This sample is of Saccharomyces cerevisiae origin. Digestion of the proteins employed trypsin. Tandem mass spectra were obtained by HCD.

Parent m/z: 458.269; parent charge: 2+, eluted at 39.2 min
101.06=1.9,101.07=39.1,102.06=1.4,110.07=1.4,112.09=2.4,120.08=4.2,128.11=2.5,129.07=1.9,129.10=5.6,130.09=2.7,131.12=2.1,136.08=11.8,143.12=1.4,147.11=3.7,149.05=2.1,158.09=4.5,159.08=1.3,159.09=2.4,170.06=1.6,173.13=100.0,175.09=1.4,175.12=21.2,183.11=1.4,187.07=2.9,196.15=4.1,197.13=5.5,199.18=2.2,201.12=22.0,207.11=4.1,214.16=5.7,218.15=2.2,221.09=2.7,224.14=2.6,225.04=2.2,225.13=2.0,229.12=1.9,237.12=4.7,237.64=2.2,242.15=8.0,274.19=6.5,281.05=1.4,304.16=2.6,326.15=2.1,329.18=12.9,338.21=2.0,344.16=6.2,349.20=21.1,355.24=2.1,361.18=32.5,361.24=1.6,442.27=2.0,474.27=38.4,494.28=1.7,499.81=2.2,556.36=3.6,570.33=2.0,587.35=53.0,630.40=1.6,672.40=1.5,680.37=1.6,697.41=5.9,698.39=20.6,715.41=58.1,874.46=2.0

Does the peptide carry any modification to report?
No.

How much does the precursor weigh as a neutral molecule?
The expression (m/z − 1.00728) × 2 evaluates to 914.523 Da.

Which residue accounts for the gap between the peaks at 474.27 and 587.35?
The peaks are 113.08 apart, matching leucine or isoleucine (L/I) with residue mass 113.08.

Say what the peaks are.
mz,ion
175.12,y1 +R
304.16,y2 +E
361.18,y3 +G
474.27,y4 +L
237.64,y4 2+
587.35,y5 +L
715.41,y6 +Q
201.12,b2 +SL
329.18,b3 +Q
442.27,b4 +L
158.09,y1-NH3
344.16,y3-NH3
570.33,y5-NH3
697.41,y6-H2O
698.39,y6-NH3
349.20,y6-H2O 2+
183.11,b2-H2O
173.13,a2
159.08,internal GE-CO
187.07,internal GE
214.16,internal LQ-CO
242.15,internal LQ
355.24,internal LQL
101.07,imm Q
102.06,imm E
112.09,imm R-NH3

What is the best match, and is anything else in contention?
SLQLLGER
Assignment confidence: 99%

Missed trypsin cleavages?
None were missed.

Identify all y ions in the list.
y1, y2, y3, y4, y5 and y6.